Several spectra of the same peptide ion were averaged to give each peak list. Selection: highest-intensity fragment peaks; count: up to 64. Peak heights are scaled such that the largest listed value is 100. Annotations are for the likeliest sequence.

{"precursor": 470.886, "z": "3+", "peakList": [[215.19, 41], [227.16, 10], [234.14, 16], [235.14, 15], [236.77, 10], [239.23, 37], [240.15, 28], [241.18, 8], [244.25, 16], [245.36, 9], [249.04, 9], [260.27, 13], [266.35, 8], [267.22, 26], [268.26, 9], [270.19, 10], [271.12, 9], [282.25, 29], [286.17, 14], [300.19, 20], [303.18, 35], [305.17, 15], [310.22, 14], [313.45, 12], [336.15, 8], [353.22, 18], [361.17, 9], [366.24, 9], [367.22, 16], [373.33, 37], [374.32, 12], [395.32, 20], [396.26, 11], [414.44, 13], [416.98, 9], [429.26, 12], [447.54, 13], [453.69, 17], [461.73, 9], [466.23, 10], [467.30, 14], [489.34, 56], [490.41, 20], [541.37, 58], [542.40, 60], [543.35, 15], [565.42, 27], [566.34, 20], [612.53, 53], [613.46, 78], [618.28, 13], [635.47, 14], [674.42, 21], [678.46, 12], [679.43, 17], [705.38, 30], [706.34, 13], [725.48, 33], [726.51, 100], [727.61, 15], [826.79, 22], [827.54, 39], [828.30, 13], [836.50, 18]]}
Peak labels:
489.34	y4+
303.18	y3+
705.38	y6+
490.41	y4+ isotope
353.22	y6++
618.28	y5+
461.73	b8++
Possible identities: {"LYDGAWSEWGAR": "high"}
Modifications: none | Chemical formula: C65H87N17O19

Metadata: The sample was prepared from Escherichia coli. Frag. method: HCD. Expect fragment mass errors of up to 0.5 m/z.